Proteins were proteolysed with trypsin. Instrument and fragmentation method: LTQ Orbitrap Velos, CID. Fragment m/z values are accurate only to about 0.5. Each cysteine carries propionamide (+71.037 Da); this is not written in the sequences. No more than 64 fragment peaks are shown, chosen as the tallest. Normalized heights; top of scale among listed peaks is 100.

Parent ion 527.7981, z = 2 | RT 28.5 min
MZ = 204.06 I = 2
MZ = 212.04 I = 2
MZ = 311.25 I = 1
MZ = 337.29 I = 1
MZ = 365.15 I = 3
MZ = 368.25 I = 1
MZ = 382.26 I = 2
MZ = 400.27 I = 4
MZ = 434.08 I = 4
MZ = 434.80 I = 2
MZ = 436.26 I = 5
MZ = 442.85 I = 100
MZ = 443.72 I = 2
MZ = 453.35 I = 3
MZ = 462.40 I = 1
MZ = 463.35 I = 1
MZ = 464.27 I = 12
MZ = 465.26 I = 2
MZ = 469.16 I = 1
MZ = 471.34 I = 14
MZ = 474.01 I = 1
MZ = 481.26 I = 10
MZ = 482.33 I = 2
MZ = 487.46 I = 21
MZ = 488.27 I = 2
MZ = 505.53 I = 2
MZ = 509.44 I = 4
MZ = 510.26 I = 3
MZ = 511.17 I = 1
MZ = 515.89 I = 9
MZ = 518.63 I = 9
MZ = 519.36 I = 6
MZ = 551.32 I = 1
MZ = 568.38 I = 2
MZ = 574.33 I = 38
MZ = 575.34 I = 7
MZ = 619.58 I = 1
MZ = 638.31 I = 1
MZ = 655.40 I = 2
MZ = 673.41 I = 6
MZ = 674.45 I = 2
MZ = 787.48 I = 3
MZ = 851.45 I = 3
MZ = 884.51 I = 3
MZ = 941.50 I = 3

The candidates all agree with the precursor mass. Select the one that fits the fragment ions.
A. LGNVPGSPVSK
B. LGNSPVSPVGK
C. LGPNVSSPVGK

C: LGPNVSSPVGK. Matched b and y fragment ions: 6 for A, 11 for B and 16 for C.

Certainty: 99%
Annotation:
* 365.15 = b4-NH3
* 400.27 = y4
* 442.85 = y9++
* 453.35 = a5
* 464.27 = b5-NH3
* 465.26 = b5-NH3 isotope
* 471.34 = y10++
* 481.26 = b5
* 482.33 = b5 isotope
* 487.46 = y5
* 488.27 = y5 isotope
* 518.63 = precursor-H2O++
* 574.33 = y6
* 575.34 = y6 isotope
* 673.41 = y7
* 674.45 = y7 isotope
* 787.48 = y8
* 851.45 = b9
* 884.51 = y9
* 941.50 = y10